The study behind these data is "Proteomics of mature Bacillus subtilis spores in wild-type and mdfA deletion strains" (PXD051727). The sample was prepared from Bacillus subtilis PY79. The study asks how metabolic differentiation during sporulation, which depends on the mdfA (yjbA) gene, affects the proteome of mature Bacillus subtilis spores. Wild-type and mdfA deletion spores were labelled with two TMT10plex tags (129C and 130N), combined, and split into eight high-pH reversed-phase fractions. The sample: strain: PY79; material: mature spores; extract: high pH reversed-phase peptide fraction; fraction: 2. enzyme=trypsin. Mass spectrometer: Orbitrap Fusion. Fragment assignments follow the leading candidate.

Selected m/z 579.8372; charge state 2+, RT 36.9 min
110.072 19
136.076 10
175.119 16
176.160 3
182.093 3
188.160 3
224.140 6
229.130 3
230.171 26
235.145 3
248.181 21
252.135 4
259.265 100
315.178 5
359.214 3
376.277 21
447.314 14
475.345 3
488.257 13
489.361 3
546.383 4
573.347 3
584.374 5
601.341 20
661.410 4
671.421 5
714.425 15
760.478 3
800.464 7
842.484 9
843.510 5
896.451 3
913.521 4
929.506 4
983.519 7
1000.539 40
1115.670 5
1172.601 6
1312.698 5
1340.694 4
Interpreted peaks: 230.171 (intact tag), 601.341 (b3+), 175.119 (y1+), 714.425 (b4+), 488.257 (b2+), 842.484 (b5+), 800.464 (y7+), 671.421 (y6+), 913.521 (b6+), 359.214 (b1+), 573.347 (a3+), 229.130 (y2-NH3+)
Proposed peptide: [TMT6plex]-EEIIQAAR [confident, 99%]
Mods: a TMT 6/10/11-plex tag on the N-terminus | Chemical formula: C47[13C]4H88N13[15N]O16 | Calculated mass: 1157.6607 Da | Error: -0.8 ppm | Bond coverage: 7 of 7 | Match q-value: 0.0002 | Species: Bacillus subtilis